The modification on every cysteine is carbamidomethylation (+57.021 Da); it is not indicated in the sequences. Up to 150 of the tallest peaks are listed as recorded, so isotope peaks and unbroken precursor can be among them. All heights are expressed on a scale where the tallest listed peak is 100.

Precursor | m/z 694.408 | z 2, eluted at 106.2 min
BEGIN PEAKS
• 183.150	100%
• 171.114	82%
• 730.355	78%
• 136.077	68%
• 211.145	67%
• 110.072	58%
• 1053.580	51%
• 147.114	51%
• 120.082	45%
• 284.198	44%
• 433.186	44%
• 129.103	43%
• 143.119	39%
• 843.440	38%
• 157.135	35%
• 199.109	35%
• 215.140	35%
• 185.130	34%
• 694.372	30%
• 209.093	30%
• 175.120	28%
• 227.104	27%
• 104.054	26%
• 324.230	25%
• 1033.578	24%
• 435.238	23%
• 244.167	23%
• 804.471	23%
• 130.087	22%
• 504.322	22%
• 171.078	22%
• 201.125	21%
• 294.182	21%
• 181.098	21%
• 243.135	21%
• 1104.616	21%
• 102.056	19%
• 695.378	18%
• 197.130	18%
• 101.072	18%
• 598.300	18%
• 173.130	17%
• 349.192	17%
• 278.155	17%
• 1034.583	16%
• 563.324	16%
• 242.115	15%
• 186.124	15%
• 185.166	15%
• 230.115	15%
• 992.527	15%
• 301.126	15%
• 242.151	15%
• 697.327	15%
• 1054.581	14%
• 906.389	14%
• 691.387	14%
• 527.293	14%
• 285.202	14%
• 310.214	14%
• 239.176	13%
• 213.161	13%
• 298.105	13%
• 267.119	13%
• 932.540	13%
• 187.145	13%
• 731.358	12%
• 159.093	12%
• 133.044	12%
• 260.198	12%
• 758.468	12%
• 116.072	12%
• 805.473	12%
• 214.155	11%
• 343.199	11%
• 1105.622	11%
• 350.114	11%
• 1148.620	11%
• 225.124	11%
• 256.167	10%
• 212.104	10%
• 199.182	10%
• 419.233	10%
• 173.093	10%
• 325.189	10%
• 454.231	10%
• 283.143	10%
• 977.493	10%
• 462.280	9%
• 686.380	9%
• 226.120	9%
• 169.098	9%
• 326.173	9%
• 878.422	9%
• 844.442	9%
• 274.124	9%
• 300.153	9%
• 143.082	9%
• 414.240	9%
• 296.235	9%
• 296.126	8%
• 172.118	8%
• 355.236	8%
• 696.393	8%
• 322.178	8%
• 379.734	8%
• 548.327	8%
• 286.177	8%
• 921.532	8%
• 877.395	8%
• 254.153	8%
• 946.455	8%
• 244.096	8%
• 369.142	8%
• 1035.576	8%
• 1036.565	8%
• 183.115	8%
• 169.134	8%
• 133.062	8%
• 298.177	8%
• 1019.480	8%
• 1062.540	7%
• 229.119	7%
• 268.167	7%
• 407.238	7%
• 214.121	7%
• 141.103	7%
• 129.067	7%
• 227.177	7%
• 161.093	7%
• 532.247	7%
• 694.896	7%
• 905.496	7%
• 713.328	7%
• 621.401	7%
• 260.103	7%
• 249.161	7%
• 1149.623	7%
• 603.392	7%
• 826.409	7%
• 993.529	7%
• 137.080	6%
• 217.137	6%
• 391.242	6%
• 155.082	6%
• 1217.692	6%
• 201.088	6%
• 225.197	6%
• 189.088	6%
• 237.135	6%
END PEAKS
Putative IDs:
1) VALATQLQTLAMK (secure, 99%)
Modifications: none; Share of listed intensity explained: 23%; Cleavages seen: 10 of 12; Protein: Transmembrane protein (CAALFM_C500100CA, A0A1D8PMU2); Measured neutral mass: 1386.801 Da; Order not shown by the fragments: V1-A2, T5-Q6
Marked peaks: 101.072 (imm. Q), 104.054 (imm. M), 129.103 (y1-H2O), 130.087 (y1-NH3), 143.119 (a2), 147.114 (y1), 171.114 (b2), 172.118 (b2 M+1), 256.167 (internal ALA), 268.167 (internal LAT-H2O), 278.155 (y2), 284.198 (b3), 285.202 (b3 M+1), 286.177 (internal LAT), 325.189 (internal TQL-H2O), 343.199 (internal TQL), 349.192 (y3), 355.236 (b4), 414.240 (internal LATQ), 462.280 (y4), 563.324 (y5), 691.387 (y6), 804.471 (y7), 805.473 (y7 M+1), 1033.578 (y9), 1034.583 (y9 M+1), 1104.616 (y10), 1105.622 (y10 M+1), 1217.692 (y11)

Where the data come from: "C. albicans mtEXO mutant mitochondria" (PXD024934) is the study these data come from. Organism of origin: Candida albicans. The sample: material: isolated mitochondria; extract: FASP trypsin digest. The proteins had been digested by trypsin. MS instrument: LTQ Orbitrap Elite | fragmentation: HCD.